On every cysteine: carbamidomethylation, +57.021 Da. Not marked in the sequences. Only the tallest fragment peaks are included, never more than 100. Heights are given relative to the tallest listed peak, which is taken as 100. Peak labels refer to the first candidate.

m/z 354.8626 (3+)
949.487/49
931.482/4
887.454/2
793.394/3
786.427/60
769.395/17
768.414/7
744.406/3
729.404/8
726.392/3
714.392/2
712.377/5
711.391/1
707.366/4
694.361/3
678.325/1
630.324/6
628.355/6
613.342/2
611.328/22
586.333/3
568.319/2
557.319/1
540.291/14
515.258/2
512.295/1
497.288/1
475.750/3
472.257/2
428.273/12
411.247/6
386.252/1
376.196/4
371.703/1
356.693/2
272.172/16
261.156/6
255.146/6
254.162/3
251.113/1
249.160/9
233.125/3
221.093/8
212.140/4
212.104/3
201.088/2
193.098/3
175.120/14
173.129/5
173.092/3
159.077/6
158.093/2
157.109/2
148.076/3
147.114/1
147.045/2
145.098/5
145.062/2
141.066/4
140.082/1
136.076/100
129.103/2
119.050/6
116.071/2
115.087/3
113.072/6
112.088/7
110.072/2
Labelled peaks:
| m/z | ion |
|---|---|
| 175.120 | y1 |
| 272.172 | y2 |
| 428.273 | y3 |
| 557.319 | y4 |
| 628.355 | y5 |
| 729.404 | y6 |
| 786.427 | y7 |
| 949.487 | y8 |
| 157.109 | y1-18 |
| 158.093 | y1-17 |
| 254.162 | y2-18 |
| 255.146 | y2-17 |
| 411.247 | y3-17 |
| 540.291 | y4-17 |
| 611.328 | y5-17 |
| 711.391 | y6-18 |
| 712.377 | y6-17 |
| 356.693 | y6-17^2+ |
| 768.414 | y7-18 |
| 769.395 | y7-17 |
| 931.482 | y8-18 |
| 249.160 | a2 |
| 141.066 | internal-GT-18 |
| 145.098 | internal-TA-28 |
| 159.077 | internal-GT |
| 173.092 | internal-TA |
| 193.098 | internal-YG-28 |
| 201.088 | internal-AE |
| 221.093 | internal-YG |
| 112.088 | R-17 immonium |
| 136.076 | Y immonium |
Peptide: IYGTAERPR
Conf.: confident
Mods: none
Elemental formula: C46H75N15O14
Monoisotopic mass: 1061.5618 Da
Explained intensity: 80%
Backbone bonds with an ion: 8 of 8
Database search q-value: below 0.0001
Neutral mass: 1061.566 Da
Stretches of unproven order: none

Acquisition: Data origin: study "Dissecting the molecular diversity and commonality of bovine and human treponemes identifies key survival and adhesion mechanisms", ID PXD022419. Comparative genomics of bovine digital dermatitis treponemes, human treponemes and a bovine gastrointestinal treponeme, supported by shotgun proteomics of the sequenced strains grown in routine culture. Proteomes were used to confirm expression of genes unique to bovine strains, such as the phosphate utilisation cluster and the mannuronic acid sugar pathway. Sample conditions: material: cell pellet. Proteins were subjected to digestion with trypsin. MS instrument: Q Exactive.